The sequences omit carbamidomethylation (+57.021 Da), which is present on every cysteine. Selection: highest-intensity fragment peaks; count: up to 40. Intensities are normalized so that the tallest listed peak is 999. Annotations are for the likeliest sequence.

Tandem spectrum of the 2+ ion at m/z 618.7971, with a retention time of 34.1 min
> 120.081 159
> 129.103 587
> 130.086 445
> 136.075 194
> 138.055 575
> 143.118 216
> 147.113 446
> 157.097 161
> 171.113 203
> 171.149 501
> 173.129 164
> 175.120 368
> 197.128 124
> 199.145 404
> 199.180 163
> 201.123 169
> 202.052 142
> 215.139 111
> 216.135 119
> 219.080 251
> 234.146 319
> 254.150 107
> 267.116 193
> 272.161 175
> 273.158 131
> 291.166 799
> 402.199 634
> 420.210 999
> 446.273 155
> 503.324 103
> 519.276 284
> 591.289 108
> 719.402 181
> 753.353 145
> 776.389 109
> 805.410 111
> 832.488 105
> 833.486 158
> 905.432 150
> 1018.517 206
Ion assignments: 175.120 (y1) | 219.080 (b2) | 446.273 (y4) | 776.389 (y7) | 905.432 (y8) | 1018.517 (y9)
Leading candidate: AM[Oxidation]LENTDLSAR (fairly high)
Formula: C49H85N15O20S | Theoretical neutral mass: 1235.5816 Da | Intensity explained: 12% | Protein: ATP-dependent protease subunit HslV (hslV, B4F172) | Neutral mass: 1235.580 Da

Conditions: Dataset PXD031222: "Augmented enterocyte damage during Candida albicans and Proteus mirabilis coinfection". Species in the dataset: Candida albicans and Proteus mirabilis HI4320. The study asks why coinfection of enterocytes with Candida albicans and Proteus mirabilis causes more host cell damage than either microbe alone. For proteomics, P. mirabilis was grown in plain cell culture medium (KBM) or in Candida-conditioned KBM (CCM) for 5 h. Bacterial pellets (proteome) and supernatants (secretome) were analysed to compare hemolysin HpmA abundance. The proteins had been digested by trypsin. The spectra were recorded on Q Exactive HF.